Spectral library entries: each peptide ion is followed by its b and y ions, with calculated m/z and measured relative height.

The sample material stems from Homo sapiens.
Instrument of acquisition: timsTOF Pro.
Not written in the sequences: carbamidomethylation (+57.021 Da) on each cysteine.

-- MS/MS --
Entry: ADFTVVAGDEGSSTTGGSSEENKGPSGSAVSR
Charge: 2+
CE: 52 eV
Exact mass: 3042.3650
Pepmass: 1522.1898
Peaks
	432.257 (rel. 1.000) "y4"
	435.187 (rel. 0.792) "b4"
	519.289 (rel. 0.479) "y5"
	633.324 (rel. 0.271) "b6"
	760.395 (rel. 0.479) "y8"
	817.416 (rel. 0.208) "y9"
	876.410 (rel. 0.438) "b9"
	1005.452 (rel. 0.542) "b10"
	1404.671 (rel. 0.562) "y14"

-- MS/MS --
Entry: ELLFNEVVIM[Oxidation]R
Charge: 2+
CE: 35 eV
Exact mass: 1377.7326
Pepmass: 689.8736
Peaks
	243.134 (rel. 0.794) "b2"
	322.154 (rel. 0.768) "y2"
	356.218 (rel. 0.491) "b3"
	435.238 (rel. 0.812) "y3"
	503.286 (rel. 0.554) "b4"
	534.307 (rel. 1.000) "y4"
	617.329 (rel. 0.661) "b5"
	633.375 (rel. 0.322) "y5"
	762.418 (rel. 0.607) "y6"
	845.440 (rel. 0.098) "b7"
	876.461 (rel. 0.777) "y7"
	1023.529 (rel. 0.688) "y8"
	1136.613 (rel. 0.679) "y9"
	1249.697 (rel. 0.116) "y10"

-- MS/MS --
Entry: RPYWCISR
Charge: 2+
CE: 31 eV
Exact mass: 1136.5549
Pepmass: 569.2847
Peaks
	375.235 (rel. 0.416) "y3"
	417.224 (rel. 0.423) "b3"
	535.266 (rel. 0.380) "y4"
	603.304 (rel. 0.570) "b4"
	721.345 (rel. 0.458) "y5"
	763.334 (rel. 0.627) "b5"
	876.419 (rel. 0.275) "b6"
	884.408 (rel. 0.408) "y6"
	963.451 (rel. 0.507) "b7"
	981.461 (rel. 1.000) "y7"

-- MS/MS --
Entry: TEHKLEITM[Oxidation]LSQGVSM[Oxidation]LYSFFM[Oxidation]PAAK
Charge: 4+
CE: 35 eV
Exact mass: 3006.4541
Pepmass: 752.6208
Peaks
	368.156 (rel. 0.239) "b3"
	386.240 (rel. 1.000) "y4"
	476.759 (rel. 0.212) "b8++"
	496.251 (rel. 0.140) "b4"
	533.275 (rel. 0.492) "y5"
	539.257 (rel. 0.235) "y9++"
	550.276 (rel. 0.314) "b9++"
	606.818 (rel. 0.470) "b10++"
	609.336 (rel. 0.224) "b5"
	650.334 (rel. 0.239) "b11++"
	669.317 (rel. 0.288) "y11++"
	680.344 (rel. 0.360) "y6"
	714.364 (rel. 0.303) "b12++"
	738.378 (rel. 0.212) "b6"
	742.874 (rel. 0.273) "b13++"
	792.409 (rel. 0.386) "b14++"
	827.412 (rel. 0.269) "y7"
	835.925 (rel. 0.235) "b15++"
	851.462 (rel. 0.216) "b7"
	854.907 (rel. 0.038) "y15++"
	898.423 (rel. 0.140) "y16++"
	909.442 (rel. 0.254) "b16++"
	914.444 (rel. 0.352) "y8"
	952.510 (rel. 0.102) "b8"
	965.984 (rel. 0.205) "b17++"
	1047.516 (rel. 0.261) "b18++"
	1077.507 (rel. 0.125) "y9"
	1099.545 (rel. 0.178) "b9"
	1190.591 (rel. 0.042) "y10"
	1299.661 (rel. 0.087) "b11"

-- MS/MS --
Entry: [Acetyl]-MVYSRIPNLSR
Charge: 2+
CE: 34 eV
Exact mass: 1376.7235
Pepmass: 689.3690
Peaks
	375.235 (rel. 1.000) "y3"
	586.331 (rel. 0.889) "y5"
	679.323 (rel. 0.586) "b5"
	699.415 (rel. 0.465) "y6"
	792.407 (rel. 0.545) "b6"
	942.548 (rel. 0.556) "y8"
	1105.611 (rel. 0.121) "y9"